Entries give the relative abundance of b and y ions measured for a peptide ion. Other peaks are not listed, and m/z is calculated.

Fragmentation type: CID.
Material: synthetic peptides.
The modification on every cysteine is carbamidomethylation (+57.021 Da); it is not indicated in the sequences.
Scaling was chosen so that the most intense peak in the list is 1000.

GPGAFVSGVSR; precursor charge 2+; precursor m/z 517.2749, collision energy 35
155.081 | 27 = b2
175.119 | 21 = y1
212.103 | 60 = b3
253.140 | 4 = y5^2
262.151 | 66 = y2
283.140 | 291 = b4
302.674 | 3 = y6^2
361.219 | 37 = y3
376.208 | 13 = y7^2
418.241 | 275 = y4
430.208 | 412 = b5
440.238 | 12 = y9^2
488.764 | 142 = y10^2
505.273 | 1000 = y5
529.277 | 281 = b6
604.341 | 742 = y6
616.309 | 116 = b7
673.330 | 34 = b8
751.410 | 906 = y7
772.399 | 64 = b9
822.447 | 65 = y8
859.431 | 33 = b10
879.468 | 165 = y9

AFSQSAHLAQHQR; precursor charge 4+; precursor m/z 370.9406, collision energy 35
175.119 | 1 = y1
190.103 | 1 = y4^3
219.113 | 101 = b2
251.477 | 1 = y6^3
297.163 | 4 = y7^3
303.178 | 6 = y2
306.145 | 3 = b3
320.170 | 5 = y5^2
320.842 | 1 = y8^3
349.853 | 8 = y9^3
365.169 | 3 = b7^2
376.712 | 7 = y6^2
392.539 | 11 = y10^3
421.550 | 1000 = y11^3
421.711 | 1000 = b8^2
434.203 | 1 = b4
440.236 | 3 = y3
445.241 | 3 = y7^2
457.230 | 1 = b9^2
470.573 | 114 = y12^3
480.760 | 8 = y8^2
521.235 | 1 = b5
521.259 | 1 = b10^2
524.276 | 66 = y9^2
568.295 | 3 = y4
588.305 | 10 = y10^2
589.789 | 1 = b11^2
592.273 | 1 = b6
639.332 | 2 = y5
705.355 | 1 = y12^2
752.416 | 1 = y6

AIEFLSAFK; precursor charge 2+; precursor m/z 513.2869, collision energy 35
147.113 | 8 = y1
185.128 | 214 = b2
283.171 | 1 = y5^2
294.181 | 57 = y2
314.171 | 91 = b3
365.218 | 78 = y3
421.226 | 54 = y7^2
452.250 | 230 = y4
461.239 | 67 = b4
477.768 | 31 = y8^2
565.334 | 118 = y5
574.324 | 120 = b5
661.356 | 54 = b6
712.403 | 309 = y6
732.393 | 23 = b7
841.445 | 1000 = y7
879.461 | 82 = b8
954.529 | 1 = y8

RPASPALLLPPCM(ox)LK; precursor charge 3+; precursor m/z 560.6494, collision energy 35
204.120 | 1 = y3^2
254.161 | 3 = b2
255.145 | 2 = b5^2
260.197 | 2 = y2
284.135 | 2 = y4^2
325.198 | 2 = b3
332.661 | 3 = y5^2
347.206 | 19 = b7^2
381.188 | 387 = y6^2
403.748 | 317 = b8^2
407.232 | 2 = y3
412.230 | 2 = b4
437.730 | 58 = y7^2
460.290 | 1000 = b9^2
494.272 | 17 = y8^2
508.816 | 30 = b10^2
509.283 | 30 = b5
550.814 | 12 = y9^2
567.263 | 4 = y4
580.320 | 28 = b6
586.333 | 1 = y10^2
637.358 | 3 = b12^2
664.316 | 28 = y5
678.375 | 117 = y12^2
693.404 | 45 = b7
710.876 | 19 = b13^2
761.368 | 986 = y6
762.420 | 451 = y14^2
767.418 | 15 = b14^2
806.488 | 189 = b8
874.453 | 39 = y7
919.572 | 125 = b9
987.537 | 4 = y8
1100.621 | 1 = y9

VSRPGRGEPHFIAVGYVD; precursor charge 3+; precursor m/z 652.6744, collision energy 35
187.108 | 1 = b2
233.113 | 31 = y2
249.145 | 1 = b5^2
327.196 | 1 = b6^2
343.209 | 2 = b3
396.177 | 5 = y3
420.228 | 22 = b8^2
440.262 | 2 = b4
453.198 | 11 = y4
497.283 | 3 = b5
537.284 | 24 = b10^2
552.266 | 16 = y5
559.287 | 4 = y10^2
610.818 | 43 = b11^2
623.304 | 19 = y6
667.360 | 56 = b12^2
702.878 | 92 = b13^2
710.406 | 8 = b7
730.370 | 3 = y13^2
736.388 | 6 = y7
752.413 | 201 = b14^2
758.881 | 8 = y14^2
780.923 | 340 = b15^2
807.407 | 6 = y15^2
839.448 | 7 = b8
862.455 | 1000 = b16^2
883.456 | 4 = y8
885.458 | 5 = y16^2
911.989 | 80 = b17^2
928.974 | 4 = y17^2
936.501 | 1 = b9
1020.515 | 1 = y9
1073.560 | 2 = b10
1117.568 | 4 = y10
1220.628 | 1 = b11
1246.610 | 1 = y11

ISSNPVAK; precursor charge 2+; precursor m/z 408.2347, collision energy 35
147.113 | 89 = y1
201.123 | 388 = b2
218.150 | 40 = y2
288.155 | 128 = b3
308.177 | 43 = y6^2
317.218 | 51 = y3
351.693 | 60 = y7^2
402.198 | 250 = b4
414.271 | 56 = y4
499.251 | 37 = b5
528.314 | 66 = y5
598.320 | 73 = b6
615.346 | 1000 = y6
669.357 | 49 = b7
702.378 | 477 = y7

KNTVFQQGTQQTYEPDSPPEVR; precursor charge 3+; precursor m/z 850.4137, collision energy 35
274.187 | 39 = y2
299.171 | 16 = y5^2
344.193 | 8 = b3
359.698 | 6 = b6^2
400.201 | 5 = y7^2
403.230 | 5 = y3
443.261 | 45 = b4
448.727 | 175 = y8^2
452.238 | 9 = b8^2
500.283 | 56 = y4
513.249 | 29 = y9^2
566.791 | 20 = b10^2
590.330 | 88 = b5
597.336 | 232 = y5
645.304 | 31 = y11^2
681.344 | 125 = b12^2
684.367 | 175 = y6
709.333 | 42 = y12^2
718.388 | 93 = b6
762.876 | 150 = b13^2
773.363 | 73 = y13^2
799.394 | 43 = y7
823.886 | 154 = y14^2
827.397 | 849 = b14^2
896.447 | 1000 = y8
903.468 | 21 = b8
916.427 | 76 = y16^2
933.437 | 138 = b16^2
976.953 | 33 = b17^2
980.456 | 61 = y17^2
1004.516 | 23 = b9
1025.479 | 288 = b18^2
1025.490 | 288 = y9
1053.990 | 56 = y18^2
1132.575 | 38 = b10
1138.527 | 45 = b20^2
1188.061 | 13 = b21^2
1188.553 | 205 = y10
1260.633 | 35 = b11
1289.601 | 64 = y11
1361.681 | 32 = b12
1417.659 | 14 = y12
1524.744 | 14 = b13
1545.718 | 2 = y13
1653.787 | 50 = b14

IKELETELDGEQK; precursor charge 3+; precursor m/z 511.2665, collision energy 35
147.113 | 3 = y1
186.118 | 4 = b3^2
231.121 | 34 = y4^2
242.186 | 42 = b2
275.171 | 28 = y2
288.635 | 81 = y5^2
307.181 | 10 = b5^2
345.177 | 285 = y6^2
357.705 | 65 = b6^2
371.229 | 19 = b3
404.214 | 35 = y3
409.698 | 45 = y7^2
422.227 | 402 = b7^2
460.222 | 206 = y8^2
461.235 | 69 = y4
478.769 | 543 = b8^2
484.313 | 107 = b4
524.743 | 24 = y9^2
536.282 | 73 = b9^2
576.262 | 1000 = y5
581.285 | 17 = y10^2
613.356 | 127 = b5
629.314 | 70 = b11^2
645.807 | 123 = y11^2
689.346 | 406 = y6
693.343 | 74 = b12^2
709.854 | 75 = y12^2
714.403 | 68 = b6
818.389 | 34 = y7
843.446 | 278 = b7
919.437 | 11 = y8
956.530 | 43 = b8
1048.479 | 2 = y9
1071.557 | 1 = b9
1257.621 | 1 = b11

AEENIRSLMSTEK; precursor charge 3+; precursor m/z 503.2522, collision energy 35
147.113 | 5 = y1
189.105 | 1 = y3^2
201.087 | 155 = b2
232.621 | 1 = y4^2
276.155 | 8 = y2
298.141 | 7 = y5^2
330.130 | 16 = b3
354.683 | 3 = y6^2
357.182 | 71 = b6^2
377.203 | 5 = y3
398.199 | 9 = y7^2
400.698 | 7 = b7^2
457.241 | 72 = b8^2
464.235 | 42 = y4
476.250 | 107 = y8^2
522.761 | 16 = b9^2
532.792 | 50 = y9^2
557.257 | 15 = b5
566.277 | 6 = b10^2
589.814 | 104 = y10^2
595.276 | 142 = y5
616.801 | 19 = b11^2
654.335 | 1000 = y11^2
681.322 | 9 = b12^2
708.360 | 7 = y6
713.358 | 11 = b6
718.856 | 204 = y12^2
795.392 | 43 = y7
800.390 | 12 = b7
913.474 | 8 = b8
1044.514 | 1 = b9

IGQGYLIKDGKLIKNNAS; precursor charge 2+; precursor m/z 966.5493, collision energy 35
291.130 | 1 = y3
299.171 | 12 = b3
356.193 | 9 = b4
405.173 | 19 = y4
519.256 | 34 = b5
523.287 | 4 = b10^2
530.293 | 22 = y10^2
533.268 | 236 = y5
587.335 | 81 = b11^2
594.341 | 10 = y11^2
632.340 | 74 = b6
643.877 | 21 = b12^2
646.352 | 115 = y6
650.883 | 5 = y12^2
700.419 | 115 = b13^2
707.425 | 22 = y13^2
745.424 | 93 = b7
759.436 | 93 = y7
764.466 | 143 = b14^2
788.956 | 40 = y14^2
817.467 | 97 = y15^2
821.488 | 103 = b15^2
873.519 | 85 = b8
878.509 | 306 = b16^2
881.497 | 70 = y16^2
887.531 | 37 = y8
910.007 | 63 = y17^2
914.028 | 1000 = b17^2
944.552 | 497 = y9
988.546 | 407 = b9
1045.568 | 38 = b10
1059.579 | 210 = y10
1173.663 | 157 = b11
1187.674 | 342 = y11
1286.747 | 135 = b12
1300.758 | 202 = y12
1399.831 | 463 = b13
1413.842 | 100 = y13
1527.926 | 102 = b14
1576.906 | 12 = y14
1633.927 | 20 = y15
1641.969 | 3 = b15
1761.986 | 1 = y16
1819.007 | 1 = y17

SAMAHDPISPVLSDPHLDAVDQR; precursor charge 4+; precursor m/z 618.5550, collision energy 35
175.119 | 2 = y1
259.140 | 8 = y4^2
290.117 | 8 = b3
303.178 | 76 = y2
307.124 | 6 = b6^2
318.498 | 2 = y8^3
350.849 | 7 = y9^3
352.172 | 4 = y6^2
355.650 | 11 = b7^2
361.154 | 14 = b4
389.191 | 22 = y10^3
412.192 | 39 = b8^2
418.202 | 13 = y11^3
418.204 | 13 = y3
455.708 | 86 = b9^2
455.897 | 86 = y12^3
477.244 | 17 = y8^2
498.213 | 25 = b5
504.234 | 108 = b10^2
517.273 | 27 = y4
521.271 | 890 = y14^3
525.770 | 1000 = y9^2
550.281 | 527 = y15^3
552.600 | 93 = b16^3
553.769 | 97 = b11^2
583.283 | 128 = y10^2
588.310 | 64 = y5
590.294 | 134 = b17^3
610.311 | 190 = b12^2
613.240 | 43 = b6
626.799 | 107 = y11^2
628.637 | 8 = b18^3
652.316 | 26 = b19^3
653.827 | 58 = b13^2
683.341 | 251 = y12^2
685.339 | 25 = b20^3
703.337 | 74 = y6
704.355 | 49 = y19^3
710.293 | 35 = b7
711.340 | 537 = b14^2
723.681 | 36 = b21^3
732.876 | 123 = y13^2
759.867 | 31 = b15^2
766.367 | 26 = b22^3
771.715 | 76 = y21^3
781.402 | 342 = y14^2
795.394 | 67 = y22^3
816.421 | 24 = y7
823.377 | 262 = b8
824.918 | 237 = y15^2
828.396 | 51 = b16^2
881.460 | 10 = y16^2
910.409 | 270 = b9
929.987 | 8 = y17^2
942.451 | 2 = b18^2
953.480 | 10 = y8
977.970 | 20 = b19^2
987.500 | 1 = y18^2
1007.461 | 10 = b10
1027.504 | 2 = b20^2
1050.533 | 11 = y9
1091.548 | 16 = y20^2
1106.530 | 18 = b11
1165.560 | 1 = y10
1192.587 | 1 = y22^2
1219.614 | 1 = b12
1252.592 | 2 = y11
1464.744 | 1 = y13

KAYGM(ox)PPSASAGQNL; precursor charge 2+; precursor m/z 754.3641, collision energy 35
246.145 | 52 = y2
363.203 | 43 = b3
374.203 | 17 = y3
381.186 | 1 = b7^2
420.224 | 20 = b4
431.225 | 64 = y4
460.221 | 2 = b9^2
502.262 | 68 = y5
539.255 | 14 = b11^2
567.260 | 872 = b5
589.294 | 146 = y6
631.795 | 153 = b13^2
660.331 | 54 = y7
664.312 | 53 = b6
688.817 | 396 = b14^2
747.363 | 8 = y8
761.365 | 4 = b7
844.416 | 48 = y9
848.397 | 69 = b8
919.434 | 244 = b9
941.469 | 1000 = y10
1006.466 | 163 = b10
1077.503 | 242 = b11
1088.504 | 19 = y11
1134.525 | 60 = b12
1145.526 | 85 = y12
1262.583 | 217 = b13
1308.589 | 24 = y13
1376.626 | 1 = b14
1379.626 | 6 = y14

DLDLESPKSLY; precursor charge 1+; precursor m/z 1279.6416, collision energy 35
382.197 | 8 = y3
457.229 | 29 = b4
510.292 | 82 = y4
586.272 | 50 = b5
607.345 | 873 = y5
673.304 | 196 = b6
694.377 | 369 = y6
770.357 | 42 = b7
823.420 | 62 = y7
898.452 | 51 = b8
936.504 | 400 = y8
985.484 | 520 = b9
1051.531 | 128 = y9
1098.568 | 1000 = b10
1164.615 | 306 = y10